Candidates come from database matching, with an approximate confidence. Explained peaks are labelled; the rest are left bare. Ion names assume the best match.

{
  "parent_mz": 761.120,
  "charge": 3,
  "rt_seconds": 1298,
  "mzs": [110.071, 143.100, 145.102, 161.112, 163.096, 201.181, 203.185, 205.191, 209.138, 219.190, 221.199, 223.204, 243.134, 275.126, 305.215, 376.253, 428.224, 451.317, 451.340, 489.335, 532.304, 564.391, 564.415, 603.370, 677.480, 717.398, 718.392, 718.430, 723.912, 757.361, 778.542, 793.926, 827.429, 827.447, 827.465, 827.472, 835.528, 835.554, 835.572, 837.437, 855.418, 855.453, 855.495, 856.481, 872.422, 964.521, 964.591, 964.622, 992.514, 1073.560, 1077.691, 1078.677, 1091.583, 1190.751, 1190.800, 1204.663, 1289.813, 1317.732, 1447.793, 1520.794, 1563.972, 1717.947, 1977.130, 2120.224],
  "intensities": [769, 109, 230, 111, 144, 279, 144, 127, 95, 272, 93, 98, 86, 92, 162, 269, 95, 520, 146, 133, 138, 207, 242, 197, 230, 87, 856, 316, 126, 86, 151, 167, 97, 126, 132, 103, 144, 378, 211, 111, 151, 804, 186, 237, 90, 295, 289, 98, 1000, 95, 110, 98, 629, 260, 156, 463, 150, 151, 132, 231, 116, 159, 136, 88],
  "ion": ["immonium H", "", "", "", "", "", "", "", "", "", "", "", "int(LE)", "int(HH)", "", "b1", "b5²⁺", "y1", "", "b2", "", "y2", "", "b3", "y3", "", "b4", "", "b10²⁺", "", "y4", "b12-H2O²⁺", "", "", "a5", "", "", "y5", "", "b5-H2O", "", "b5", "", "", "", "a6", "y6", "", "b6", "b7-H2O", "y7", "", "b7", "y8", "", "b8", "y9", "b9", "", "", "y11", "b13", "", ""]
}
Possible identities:
1. [iTRAQ8plex]-ALNDHHVLLEGTLLK[iTRAQ8plex], probability 99%
Mods: an iTRAQ 8-plex tag on the N-terminus and an iTRAQ 8-plex tag on K15
Chemical formula: C89[13C]14H173N27[15N]2O28
Calculated mass: 2280.3415 Da
Explained intensity: 64%
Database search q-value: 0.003

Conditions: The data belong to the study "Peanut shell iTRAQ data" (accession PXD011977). Source organism: Arachis hypogaea. Recorded for this sample: run type: fraction series; material: shell; extract: high-pH reversed-phase peptide fraction; itraq channels: mixed treatment conditions. The digestion used trypsin. Data were collected on TripleTOF 5600.